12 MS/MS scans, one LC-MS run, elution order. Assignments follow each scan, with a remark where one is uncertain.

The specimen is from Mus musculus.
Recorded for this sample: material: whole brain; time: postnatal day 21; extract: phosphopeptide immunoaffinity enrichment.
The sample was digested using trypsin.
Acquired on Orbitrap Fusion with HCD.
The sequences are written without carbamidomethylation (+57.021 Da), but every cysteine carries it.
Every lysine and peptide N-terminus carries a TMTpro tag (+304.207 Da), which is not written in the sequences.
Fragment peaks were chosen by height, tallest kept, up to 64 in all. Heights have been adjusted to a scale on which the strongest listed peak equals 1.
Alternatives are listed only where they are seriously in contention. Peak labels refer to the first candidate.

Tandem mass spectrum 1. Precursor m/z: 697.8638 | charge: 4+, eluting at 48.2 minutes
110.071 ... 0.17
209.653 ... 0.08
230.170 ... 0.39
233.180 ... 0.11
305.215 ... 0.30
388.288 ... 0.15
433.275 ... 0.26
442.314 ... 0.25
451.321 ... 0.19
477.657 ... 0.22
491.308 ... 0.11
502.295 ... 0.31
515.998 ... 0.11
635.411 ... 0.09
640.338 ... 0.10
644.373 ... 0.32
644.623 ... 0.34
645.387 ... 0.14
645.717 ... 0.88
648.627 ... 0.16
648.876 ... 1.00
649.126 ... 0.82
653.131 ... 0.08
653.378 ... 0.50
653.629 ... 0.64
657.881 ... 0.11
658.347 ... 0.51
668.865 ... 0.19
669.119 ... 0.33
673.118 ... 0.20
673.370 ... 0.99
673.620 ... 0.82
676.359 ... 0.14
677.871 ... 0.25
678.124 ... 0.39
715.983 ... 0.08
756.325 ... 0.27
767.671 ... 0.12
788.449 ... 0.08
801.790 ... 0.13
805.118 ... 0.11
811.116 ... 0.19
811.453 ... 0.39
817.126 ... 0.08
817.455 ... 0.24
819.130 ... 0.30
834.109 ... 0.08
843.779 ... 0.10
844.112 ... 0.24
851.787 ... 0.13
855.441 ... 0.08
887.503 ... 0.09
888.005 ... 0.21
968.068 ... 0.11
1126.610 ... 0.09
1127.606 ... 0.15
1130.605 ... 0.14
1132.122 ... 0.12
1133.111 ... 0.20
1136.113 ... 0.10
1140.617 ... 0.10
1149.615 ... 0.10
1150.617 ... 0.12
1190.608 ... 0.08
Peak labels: y1 = 451.321 | y2++ = 442.314 | y4++ = 715.983 | y4+++ = 477.657 | y5+++ = 515.998 | y8++ = 968.068 | y8+++ = 645.717 | b1 = 433.275 | b2-H3PO4 = 502.295 | b4-H3PO4 = 756.325 | p-H3PO4++++ = 673.370 | whole tag = 305.215 | p-H3PO4++++ 13C = 673.620
ID: QS(ph)SS(ph)PYEDKDKK
Probability: 0.40
Alternatives: QS(ph)SSPY(ph)EDKDKK, 0.25; QS(ph)S(ph)SPYEDKDKK, 0.15; QSS(ph)S(ph)PYEDKDKK, 0.05

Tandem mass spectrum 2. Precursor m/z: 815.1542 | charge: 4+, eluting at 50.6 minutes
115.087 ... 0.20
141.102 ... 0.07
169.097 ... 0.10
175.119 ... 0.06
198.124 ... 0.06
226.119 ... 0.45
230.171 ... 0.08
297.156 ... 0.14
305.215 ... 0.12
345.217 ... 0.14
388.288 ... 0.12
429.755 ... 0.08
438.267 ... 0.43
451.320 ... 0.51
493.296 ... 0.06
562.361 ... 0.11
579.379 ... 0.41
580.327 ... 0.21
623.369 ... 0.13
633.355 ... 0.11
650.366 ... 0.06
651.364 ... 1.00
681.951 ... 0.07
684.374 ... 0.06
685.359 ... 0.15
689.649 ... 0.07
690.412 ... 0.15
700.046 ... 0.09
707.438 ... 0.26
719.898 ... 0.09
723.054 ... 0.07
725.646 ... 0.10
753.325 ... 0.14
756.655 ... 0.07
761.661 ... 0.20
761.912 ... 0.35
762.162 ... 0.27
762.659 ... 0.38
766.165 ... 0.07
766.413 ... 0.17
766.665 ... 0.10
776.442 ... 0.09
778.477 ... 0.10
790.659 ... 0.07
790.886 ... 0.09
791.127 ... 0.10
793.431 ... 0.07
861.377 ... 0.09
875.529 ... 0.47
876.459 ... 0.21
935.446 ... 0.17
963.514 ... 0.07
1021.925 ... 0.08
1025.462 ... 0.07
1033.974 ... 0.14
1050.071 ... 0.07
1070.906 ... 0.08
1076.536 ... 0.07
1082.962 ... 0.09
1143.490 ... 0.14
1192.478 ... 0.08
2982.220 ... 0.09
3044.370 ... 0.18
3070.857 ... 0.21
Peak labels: y1 = 175.119 | y9 = 935.446 | y10++ = 684.374 | y11++ = 719.898 | y12++ = 776.442 | y18+++ = 700.046 | y16-H2O++ = 963.514 | b4-H3PO4 = 685.359 | p-H3PO4++++ = 790.659 | whole tag = 305.215
ID: HSSS(ph)PLS(ph)PGGPTHLAKPTATSSSER
Probability: 0.30
Alternatives: HS(ph)SSPLS(ph)PGGPTHLAKPTATSSSER, 0.20; HSS(ph)SPLS(ph)PGGPTHLAKPTATSSSER, 0.10; HSSS(ph)PLSPGGPT(ph)HLAKPTATSSSER, 0.10; something unlisted, 0.30

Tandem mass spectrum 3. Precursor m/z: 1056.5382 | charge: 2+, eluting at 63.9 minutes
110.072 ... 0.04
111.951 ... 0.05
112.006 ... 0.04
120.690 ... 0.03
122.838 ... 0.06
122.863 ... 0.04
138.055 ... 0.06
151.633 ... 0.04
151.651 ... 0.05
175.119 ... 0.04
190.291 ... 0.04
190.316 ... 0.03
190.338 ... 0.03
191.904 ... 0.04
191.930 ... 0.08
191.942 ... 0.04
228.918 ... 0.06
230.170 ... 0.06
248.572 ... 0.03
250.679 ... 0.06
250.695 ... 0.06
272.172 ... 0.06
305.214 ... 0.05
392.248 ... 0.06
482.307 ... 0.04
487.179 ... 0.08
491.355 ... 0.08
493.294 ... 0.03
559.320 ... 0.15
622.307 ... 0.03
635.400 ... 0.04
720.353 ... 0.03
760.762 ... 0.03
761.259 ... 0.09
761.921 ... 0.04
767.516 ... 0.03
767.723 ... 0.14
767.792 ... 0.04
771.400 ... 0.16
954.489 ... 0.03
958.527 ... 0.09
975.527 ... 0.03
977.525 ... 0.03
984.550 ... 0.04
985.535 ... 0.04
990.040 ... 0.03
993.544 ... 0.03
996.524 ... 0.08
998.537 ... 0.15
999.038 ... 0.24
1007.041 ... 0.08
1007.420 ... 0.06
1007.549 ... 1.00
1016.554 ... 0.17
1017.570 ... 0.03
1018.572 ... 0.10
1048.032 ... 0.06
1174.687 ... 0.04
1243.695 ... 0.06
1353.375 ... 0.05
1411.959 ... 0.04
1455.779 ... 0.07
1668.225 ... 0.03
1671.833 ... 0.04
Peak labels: y1 = 175.119 | y2 = 272.172 | y5 = 559.320 | y7 = 771.400 | b1 = 392.248 | b2 = 493.294 | b7 = 1018.572 | y9-H3PO4 = 996.524 | b9-H3PO4 = 1243.695 | b11-H3PO4 = 1455.779 | p-H3PO4++ = 1007.549 | p-NH3++ = 1048.032 | whole tag = 305.214
ID: STPLTVDRS(ph)PDSSLPR
Probability: 0.99

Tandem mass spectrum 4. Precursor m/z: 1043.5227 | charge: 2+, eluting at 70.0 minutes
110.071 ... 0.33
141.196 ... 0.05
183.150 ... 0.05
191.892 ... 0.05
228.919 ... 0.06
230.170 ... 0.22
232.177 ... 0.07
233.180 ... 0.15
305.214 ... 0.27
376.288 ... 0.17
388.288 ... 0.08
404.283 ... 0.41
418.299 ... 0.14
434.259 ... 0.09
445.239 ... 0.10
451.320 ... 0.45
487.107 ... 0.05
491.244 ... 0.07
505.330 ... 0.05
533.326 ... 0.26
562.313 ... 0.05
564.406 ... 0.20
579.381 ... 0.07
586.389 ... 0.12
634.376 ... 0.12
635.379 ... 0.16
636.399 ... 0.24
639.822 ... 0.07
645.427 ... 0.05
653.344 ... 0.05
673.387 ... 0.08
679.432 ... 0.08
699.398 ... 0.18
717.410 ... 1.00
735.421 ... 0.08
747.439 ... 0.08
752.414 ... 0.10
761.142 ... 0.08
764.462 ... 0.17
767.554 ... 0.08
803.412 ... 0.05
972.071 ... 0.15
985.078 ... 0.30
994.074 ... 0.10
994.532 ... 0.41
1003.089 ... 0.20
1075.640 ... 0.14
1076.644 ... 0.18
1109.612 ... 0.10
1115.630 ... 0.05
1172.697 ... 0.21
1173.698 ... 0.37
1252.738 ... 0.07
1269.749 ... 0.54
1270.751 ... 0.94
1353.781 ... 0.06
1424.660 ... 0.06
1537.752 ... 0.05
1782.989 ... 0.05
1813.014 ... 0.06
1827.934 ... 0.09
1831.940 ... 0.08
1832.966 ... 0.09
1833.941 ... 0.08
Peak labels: y1 = 451.320 | y2 = 564.406 | y3 = 679.432 | y8 = 1109.612 | b1 = 434.259 | b2 = 562.313 | b11-H3PO4 = 1424.660 | b12-H3PO4 = 1537.752 | p-H3PO4++ = 994.532 | whole tag = 305.214
ID: EQT(ph)FSGGTSQDIK
Probability: 0.60
Alternatives: EQTFS(ph)GGTSQDIK, 0.25

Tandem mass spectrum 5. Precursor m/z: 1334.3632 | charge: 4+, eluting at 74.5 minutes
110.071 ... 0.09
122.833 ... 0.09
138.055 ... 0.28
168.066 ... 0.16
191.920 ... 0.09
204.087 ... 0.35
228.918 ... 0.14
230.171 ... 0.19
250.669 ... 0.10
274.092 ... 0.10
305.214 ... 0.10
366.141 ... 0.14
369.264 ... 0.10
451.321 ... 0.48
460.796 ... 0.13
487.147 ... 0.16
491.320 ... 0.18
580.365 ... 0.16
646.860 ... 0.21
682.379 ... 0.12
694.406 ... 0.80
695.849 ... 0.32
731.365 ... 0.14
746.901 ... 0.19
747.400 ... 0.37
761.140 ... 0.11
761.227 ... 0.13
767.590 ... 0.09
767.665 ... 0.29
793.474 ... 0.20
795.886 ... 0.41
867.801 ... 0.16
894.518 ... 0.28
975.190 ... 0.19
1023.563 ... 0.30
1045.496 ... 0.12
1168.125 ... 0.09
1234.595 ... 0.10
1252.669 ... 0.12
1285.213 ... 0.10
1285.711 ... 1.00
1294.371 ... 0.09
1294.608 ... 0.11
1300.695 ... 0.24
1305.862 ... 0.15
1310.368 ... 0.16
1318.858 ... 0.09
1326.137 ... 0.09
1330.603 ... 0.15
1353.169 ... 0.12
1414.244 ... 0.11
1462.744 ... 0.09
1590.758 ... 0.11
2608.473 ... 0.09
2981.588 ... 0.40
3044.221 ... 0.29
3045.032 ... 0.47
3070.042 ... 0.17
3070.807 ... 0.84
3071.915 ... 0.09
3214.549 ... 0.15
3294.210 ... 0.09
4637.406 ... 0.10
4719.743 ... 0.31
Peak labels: y1 = 451.321 | y2 = 580.365 | y3 = 694.406 | y4 = 793.474 | y5 = 894.518 | y6 = 1023.563 | b1++ = 369.264 | b6++ = 695.849 | b7++ = 731.365 | b8 = 1590.758 | b8++ = 795.886 | b3-H3PO4++ = 460.796 | b6-H3PO4++ = 646.860 | b7-H3PO4++ = 682.379 | b8-H3PO4++ = 746.901 | b17-H3PO4++ = 1234.595 | H immonium = 110.071 | whole tag = 305.214
ID: KNS(ph)QEDAEPTANDCSMVTLGNQHSEEM(ox)CTDNIETVNEK
Probability: 0.70
Alternatives: KNS(ph)QEDAEPTANDCSM(ox)VTLGNQHSEEMCTDNIETVNEK, 0.15

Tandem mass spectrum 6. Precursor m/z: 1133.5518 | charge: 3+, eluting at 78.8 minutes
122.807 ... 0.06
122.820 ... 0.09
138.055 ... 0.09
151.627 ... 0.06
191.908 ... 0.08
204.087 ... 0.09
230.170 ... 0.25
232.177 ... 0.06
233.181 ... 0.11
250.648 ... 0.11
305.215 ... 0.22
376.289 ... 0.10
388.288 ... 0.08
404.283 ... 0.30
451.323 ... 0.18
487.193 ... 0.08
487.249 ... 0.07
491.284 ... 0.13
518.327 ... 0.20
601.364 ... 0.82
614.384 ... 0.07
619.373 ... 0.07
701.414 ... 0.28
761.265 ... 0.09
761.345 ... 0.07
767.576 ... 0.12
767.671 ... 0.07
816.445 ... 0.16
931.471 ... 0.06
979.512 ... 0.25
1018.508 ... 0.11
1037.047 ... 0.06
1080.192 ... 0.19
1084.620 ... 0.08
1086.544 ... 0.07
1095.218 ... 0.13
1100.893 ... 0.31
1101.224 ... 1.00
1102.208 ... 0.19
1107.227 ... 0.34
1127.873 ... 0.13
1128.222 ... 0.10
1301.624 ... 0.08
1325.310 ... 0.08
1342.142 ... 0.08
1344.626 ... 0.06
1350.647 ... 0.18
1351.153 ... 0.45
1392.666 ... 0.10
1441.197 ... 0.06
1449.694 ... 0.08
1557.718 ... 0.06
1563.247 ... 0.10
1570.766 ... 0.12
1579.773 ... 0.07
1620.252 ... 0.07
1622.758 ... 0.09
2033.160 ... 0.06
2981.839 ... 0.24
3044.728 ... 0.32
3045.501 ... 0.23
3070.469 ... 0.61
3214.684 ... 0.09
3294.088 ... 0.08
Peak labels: y1 = 451.323 | y2 = 614.384 | y3 = 701.414 | y4 = 816.445 | y5 = 931.471 | y6 = 1018.508 | y15++ = 979.512 | y22++ = 1350.647 | b1 = 404.283 | b2 = 518.327 | y22-NH3++ = 1342.142 | b3-H3PO4 = 601.364 | a1 = 376.289 | p-H3PO4+++ = 1100.893 | p-NH3+++ = 1127.873 | whole tag = 305.215 | p-H3PO4+++ 13C = 1101.224 | y22++ 13C = 1351.153
ID: VNT(ph)PGSQEEDSRPSSAQLLSDDSYK
Probability: 0.75
Alternatives: VNTPGS(ph)QEEDSRPSSAQLLSDDSYK, 0.15

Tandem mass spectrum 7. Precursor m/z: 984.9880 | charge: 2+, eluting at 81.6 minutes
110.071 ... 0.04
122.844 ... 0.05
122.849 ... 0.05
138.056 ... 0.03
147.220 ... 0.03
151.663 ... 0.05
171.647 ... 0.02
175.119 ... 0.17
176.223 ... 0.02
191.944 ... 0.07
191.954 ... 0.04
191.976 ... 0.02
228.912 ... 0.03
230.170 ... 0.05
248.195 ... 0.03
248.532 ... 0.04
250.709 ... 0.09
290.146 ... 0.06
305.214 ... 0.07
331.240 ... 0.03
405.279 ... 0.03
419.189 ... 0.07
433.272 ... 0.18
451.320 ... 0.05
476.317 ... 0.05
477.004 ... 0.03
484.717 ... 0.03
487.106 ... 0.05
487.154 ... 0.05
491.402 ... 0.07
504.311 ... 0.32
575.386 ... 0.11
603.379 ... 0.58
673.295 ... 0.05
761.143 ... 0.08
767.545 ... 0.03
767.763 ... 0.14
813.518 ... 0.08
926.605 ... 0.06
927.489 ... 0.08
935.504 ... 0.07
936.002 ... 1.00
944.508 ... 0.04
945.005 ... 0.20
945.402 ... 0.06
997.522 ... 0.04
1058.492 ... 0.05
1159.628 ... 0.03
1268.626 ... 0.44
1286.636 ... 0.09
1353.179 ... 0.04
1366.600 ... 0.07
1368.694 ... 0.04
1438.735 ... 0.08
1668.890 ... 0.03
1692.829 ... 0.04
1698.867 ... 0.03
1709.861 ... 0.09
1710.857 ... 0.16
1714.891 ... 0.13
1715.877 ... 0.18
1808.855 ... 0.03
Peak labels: y1 = 175.119 | y2 = 290.146 | y3 = 419.189 | y12 = 1366.600 | b1 = 433.272 | b2 = 504.311 | b3 = 603.379 | b5 = 813.518 | b6 = 926.605 | y6-H3PO4 = 673.295 | y9-H3PO4 = 945.402 | y10-H3PO4 = 1058.492 | y12-H3PO4 = 1268.626 | y14-H3PO4 = 1438.735 | a1 = 405.279 | a2 = 476.317 | a3 = 575.386 | p-H3PO4++ = 936.002 | whole tag = 305.214
ID: QAVPLIGSQANS(ph)EDR
Probability: 0.85
Alternatives: QAVPLIGS(ph)QANSEDR, 0.15

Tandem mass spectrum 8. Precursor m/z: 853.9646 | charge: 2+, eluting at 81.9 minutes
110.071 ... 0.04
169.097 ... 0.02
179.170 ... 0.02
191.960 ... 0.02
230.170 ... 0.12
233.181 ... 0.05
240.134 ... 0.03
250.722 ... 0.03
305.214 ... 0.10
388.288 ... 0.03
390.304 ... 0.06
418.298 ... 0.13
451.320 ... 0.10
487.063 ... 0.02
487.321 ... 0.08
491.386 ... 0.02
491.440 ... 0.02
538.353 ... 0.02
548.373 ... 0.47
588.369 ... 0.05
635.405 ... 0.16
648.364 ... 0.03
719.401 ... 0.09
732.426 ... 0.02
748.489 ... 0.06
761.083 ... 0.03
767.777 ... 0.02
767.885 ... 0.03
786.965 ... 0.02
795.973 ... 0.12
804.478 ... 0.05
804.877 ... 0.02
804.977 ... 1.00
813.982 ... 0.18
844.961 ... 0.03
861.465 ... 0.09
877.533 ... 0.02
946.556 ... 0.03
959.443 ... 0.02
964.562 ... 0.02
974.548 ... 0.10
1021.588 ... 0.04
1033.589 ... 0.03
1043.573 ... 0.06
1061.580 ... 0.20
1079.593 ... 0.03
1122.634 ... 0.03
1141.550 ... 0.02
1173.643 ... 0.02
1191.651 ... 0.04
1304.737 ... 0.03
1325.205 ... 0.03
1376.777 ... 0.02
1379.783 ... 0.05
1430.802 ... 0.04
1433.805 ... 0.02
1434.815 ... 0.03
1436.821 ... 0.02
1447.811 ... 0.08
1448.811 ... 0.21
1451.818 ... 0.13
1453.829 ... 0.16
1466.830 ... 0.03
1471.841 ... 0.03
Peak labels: y1 = 451.320 | y2 = 548.373 | y3 = 635.405 | y4 = 748.489 | y5 = 877.533 | y6 = 964.562 | y7 = 1021.588 | y8 = 1122.634 | b1 = 418.298 | b6 = 959.443 | y6-H2O = 946.556 | y9-H3PO4 = 1191.651 | b2-H3PO4 = 487.321 | b3-H3PO4 = 588.369 | b5-H3PO4 = 732.426 | b6-H3PO4 = 861.465 | b7-H3PO4 = 974.548 | b8-H3PO4 = 1061.580 | b8-H2O = 1141.550 | a1 = 390.304 | p-H3PO4++ = 804.977 | p-H2O++ = 844.961 | whole tag = 305.214
ID: LS(ph)TGSELSPK
Probability: 0.98

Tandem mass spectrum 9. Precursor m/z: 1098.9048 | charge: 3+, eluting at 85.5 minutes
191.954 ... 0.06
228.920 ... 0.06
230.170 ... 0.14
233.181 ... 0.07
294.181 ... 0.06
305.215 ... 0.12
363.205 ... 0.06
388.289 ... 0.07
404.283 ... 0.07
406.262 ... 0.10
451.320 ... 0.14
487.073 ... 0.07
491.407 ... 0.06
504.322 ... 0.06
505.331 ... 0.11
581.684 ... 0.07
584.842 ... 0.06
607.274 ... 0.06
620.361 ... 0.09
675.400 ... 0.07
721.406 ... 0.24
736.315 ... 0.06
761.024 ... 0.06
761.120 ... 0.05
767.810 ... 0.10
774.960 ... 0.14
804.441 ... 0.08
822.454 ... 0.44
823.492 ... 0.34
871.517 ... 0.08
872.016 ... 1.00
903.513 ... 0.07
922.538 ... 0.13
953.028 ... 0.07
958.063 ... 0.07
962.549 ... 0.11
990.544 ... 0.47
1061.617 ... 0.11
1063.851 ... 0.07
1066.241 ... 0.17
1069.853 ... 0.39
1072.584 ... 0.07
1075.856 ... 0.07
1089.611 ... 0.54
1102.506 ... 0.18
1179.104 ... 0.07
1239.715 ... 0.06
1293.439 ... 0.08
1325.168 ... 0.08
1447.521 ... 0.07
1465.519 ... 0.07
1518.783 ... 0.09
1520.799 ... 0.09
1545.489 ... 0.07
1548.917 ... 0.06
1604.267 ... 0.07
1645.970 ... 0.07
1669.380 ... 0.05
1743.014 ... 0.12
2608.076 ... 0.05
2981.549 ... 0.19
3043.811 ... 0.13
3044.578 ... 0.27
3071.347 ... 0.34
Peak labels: y1 = 451.320 | b1 = 404.283 | b4 = 675.400 | b6 = 903.513 | b12-H3PO4++ = 953.028 | p-H3PO4+++ = 1066.241 | whole tag = 305.215
ID: VGVDLDES(ph)LKEEPSSQQEANK
Probability: 0.75
Alternatives: VGVDLDESLKEEPSS(ph)QQEANK, 0.05; VGVDLDESLKEEPS(ph)SQQEANK, 0.05

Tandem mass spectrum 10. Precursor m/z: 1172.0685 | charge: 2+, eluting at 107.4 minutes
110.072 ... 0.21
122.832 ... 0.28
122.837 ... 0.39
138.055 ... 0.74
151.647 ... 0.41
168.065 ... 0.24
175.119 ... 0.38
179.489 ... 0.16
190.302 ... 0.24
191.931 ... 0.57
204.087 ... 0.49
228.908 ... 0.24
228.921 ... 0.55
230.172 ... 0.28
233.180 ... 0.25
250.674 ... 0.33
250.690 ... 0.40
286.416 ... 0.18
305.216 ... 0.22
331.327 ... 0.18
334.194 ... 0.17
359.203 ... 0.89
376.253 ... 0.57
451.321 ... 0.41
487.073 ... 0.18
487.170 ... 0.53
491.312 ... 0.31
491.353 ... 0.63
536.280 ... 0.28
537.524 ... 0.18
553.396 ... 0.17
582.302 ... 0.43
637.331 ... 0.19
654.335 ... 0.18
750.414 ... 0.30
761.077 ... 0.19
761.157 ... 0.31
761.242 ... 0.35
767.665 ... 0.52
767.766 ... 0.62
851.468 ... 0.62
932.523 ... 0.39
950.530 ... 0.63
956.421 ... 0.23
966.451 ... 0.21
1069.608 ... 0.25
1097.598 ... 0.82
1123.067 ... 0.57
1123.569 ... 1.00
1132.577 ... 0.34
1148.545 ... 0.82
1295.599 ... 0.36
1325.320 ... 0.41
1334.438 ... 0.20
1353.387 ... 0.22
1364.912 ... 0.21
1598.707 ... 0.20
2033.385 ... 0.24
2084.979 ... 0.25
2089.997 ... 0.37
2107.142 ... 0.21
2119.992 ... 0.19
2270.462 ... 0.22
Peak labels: y1 = 175.119 | y3 = 359.203 | b1 = 376.253 | b2 = 536.280 | b3 = 637.331 | b4 = 750.414 | b5 = 851.468 | b6 = 950.530 | b7 = 1097.598 | y6-H3PO4 = 582.302 | y12-H3PO4 = 1295.599 | b6-H2O = 932.523 | a7 = 1069.608 | p-H3PO4++ = 1123.067 | whole tag = 305.216 | p-H3PO4++ 13C = 1123.569
ID: ACTLTVFPPEENPGS(ph)PSR
Probability: 0.90

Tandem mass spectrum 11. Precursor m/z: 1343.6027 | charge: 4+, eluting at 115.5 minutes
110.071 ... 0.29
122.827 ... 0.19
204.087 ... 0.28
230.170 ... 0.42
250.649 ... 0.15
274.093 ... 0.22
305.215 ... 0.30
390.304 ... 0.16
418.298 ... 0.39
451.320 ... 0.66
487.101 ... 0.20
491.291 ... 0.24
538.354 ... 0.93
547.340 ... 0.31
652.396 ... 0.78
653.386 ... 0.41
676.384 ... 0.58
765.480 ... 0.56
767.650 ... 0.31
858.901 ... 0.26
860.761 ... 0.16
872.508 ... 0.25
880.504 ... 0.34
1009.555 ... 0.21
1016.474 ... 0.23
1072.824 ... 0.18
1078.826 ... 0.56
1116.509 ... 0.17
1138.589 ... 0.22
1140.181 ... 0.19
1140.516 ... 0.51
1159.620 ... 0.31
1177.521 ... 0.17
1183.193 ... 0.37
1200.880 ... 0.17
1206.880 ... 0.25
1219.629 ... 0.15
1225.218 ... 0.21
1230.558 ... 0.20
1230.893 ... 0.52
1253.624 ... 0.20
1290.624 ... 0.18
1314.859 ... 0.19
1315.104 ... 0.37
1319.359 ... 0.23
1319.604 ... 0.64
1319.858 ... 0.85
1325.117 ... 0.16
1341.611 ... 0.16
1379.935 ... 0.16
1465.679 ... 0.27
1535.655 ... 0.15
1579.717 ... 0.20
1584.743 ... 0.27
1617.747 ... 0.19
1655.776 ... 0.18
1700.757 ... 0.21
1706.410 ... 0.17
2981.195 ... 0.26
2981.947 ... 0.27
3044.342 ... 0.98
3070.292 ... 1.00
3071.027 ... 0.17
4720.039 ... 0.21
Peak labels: y1 = 451.320 | y2 = 538.354 | y3 = 652.396 | y4 = 765.480 | y5 = 880.504 | y6 = 1009.555 | y7 = 1138.589 | y8 = 1253.624 | y10 = 1535.655 | b1 = 418.298 | b2 = 547.340 | b3 = 676.384 | b5 = 872.508 | b8 = 1219.629 | b10 = 1465.679 | b11 = 1579.717 | b12++ = 858.901 | b15++ = 1016.474 | b23+++ = 1116.509 | b24+++ = 1140.181 | b25+++ = 1183.193 | b26+++ = 1206.880 | b27+++ = 1230.558 | b35 = 4720.039 | y11-H3PO4 = 1584.743 | y12-H3PO4 = 1655.776 | b24-H2O++ = 1700.757 | a1 = 390.304 | H immonium = 110.071 | whole tag = 305.215 | b24+++ 13C = 1140.516 | b27+++ 13C = 1230.893
ID: IEEPVSMEMDNHLSDKDESCYDNAEAAFS(ph)DDEEDLNSK
Probability: 0.85
Alternatives: IEEPVSMEMDNHLSDKDES(ph)CYDNAEAAFSDDEEDLNSK, 0.10

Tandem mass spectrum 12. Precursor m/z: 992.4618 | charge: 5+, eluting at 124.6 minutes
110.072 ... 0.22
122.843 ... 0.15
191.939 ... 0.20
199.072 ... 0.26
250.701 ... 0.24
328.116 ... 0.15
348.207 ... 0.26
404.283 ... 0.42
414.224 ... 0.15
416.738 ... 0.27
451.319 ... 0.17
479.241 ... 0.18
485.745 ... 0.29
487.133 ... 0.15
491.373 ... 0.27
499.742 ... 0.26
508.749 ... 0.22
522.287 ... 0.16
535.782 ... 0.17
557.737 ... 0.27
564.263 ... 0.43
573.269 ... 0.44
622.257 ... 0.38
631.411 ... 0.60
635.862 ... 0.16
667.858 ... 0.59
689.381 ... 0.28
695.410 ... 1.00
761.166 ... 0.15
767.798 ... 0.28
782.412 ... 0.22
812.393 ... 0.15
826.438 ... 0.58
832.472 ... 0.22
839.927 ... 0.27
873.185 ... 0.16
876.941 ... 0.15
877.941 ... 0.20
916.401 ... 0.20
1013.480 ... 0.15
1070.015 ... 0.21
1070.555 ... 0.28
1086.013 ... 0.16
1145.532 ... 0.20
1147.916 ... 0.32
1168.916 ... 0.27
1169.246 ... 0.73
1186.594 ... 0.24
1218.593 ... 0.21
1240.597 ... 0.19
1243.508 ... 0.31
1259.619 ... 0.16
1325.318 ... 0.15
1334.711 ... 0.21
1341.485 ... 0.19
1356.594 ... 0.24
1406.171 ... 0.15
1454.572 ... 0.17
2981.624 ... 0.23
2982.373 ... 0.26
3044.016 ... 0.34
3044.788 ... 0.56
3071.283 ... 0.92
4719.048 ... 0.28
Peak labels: y1 = 451.319 | y3 = 695.410 | y3++ = 348.207 | y4 = 832.472 | y4++ = 416.738 | y8 = 1334.711 | y8++ = 667.858 | y10++ = 782.412 | y11++ = 839.927 | y18+++ = 812.393 | y27+++ = 1168.916 | b1 = 404.283 | b5 = 916.401 | b8 = 1341.485 | b9 = 1454.572 | y3-CH4SO = 631.411 | y8-CH4SO++ = 635.862 | b4-H3PO4 = 689.381 | b8-H3PO4 = 1243.508 | b9-H3PO4 = 1356.594 | internal PPFH = 479.241 | H immonium = 110.072 | y27+++ 13C = 1169.246
ID: VSS(ph)EES(ph)EEIPPFHPLHPFPSLSENEDTQPELYHPM(ox)K
Probability: 0.65
Alternatives: VS(ph)SEES(ph)EEIPPFHPLHPFPSLSENEDTQPELYHPM(ox)K, 0.25